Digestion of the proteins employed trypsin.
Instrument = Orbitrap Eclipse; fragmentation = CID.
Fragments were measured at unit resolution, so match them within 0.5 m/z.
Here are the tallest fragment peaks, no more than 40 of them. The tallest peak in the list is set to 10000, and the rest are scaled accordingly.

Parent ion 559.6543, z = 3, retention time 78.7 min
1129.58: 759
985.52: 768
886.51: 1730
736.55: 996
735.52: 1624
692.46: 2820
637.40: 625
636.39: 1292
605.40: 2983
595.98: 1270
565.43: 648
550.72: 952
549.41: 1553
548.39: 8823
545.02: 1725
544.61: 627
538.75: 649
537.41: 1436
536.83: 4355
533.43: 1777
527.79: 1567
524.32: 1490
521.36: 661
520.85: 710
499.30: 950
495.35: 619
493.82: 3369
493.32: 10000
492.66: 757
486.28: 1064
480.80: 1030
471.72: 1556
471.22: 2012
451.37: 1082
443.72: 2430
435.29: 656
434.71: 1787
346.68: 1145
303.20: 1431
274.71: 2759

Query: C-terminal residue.
Lysine, i.e. K.

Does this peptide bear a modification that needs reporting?
Yes, the peptide is modified: a TMTpro tag on the N-terminus and a TMTpro tag on K10.

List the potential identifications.
[TMTpro]-AFESFVSGPK[TMTpro]
Match probability: 0.99
Other candidates: n/a

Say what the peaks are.
- 451.37: y1
- 548.39: y2
- 274.71: y2^2+
- 605.40: y3
- 303.20: y3^2+
- 692.46: y4
- 346.68: y4^2+
- 886.51: b5
- 443.72: b5^2+
- 985.52: b6
- 493.32: b6^2+
- 536.83: b7^2+
- 1129.58: b8
- 565.43: b8^2+
- 434.71: b5-H2O^2+
- 527.79: b7-H2O^2+
- 495.35: a2
- 549.41: y2 isotope

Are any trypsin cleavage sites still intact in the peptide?
Missed cleavages: none.

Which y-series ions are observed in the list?
y1, y2, y3 and y4.

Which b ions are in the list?
b5, b6, b7 and b8.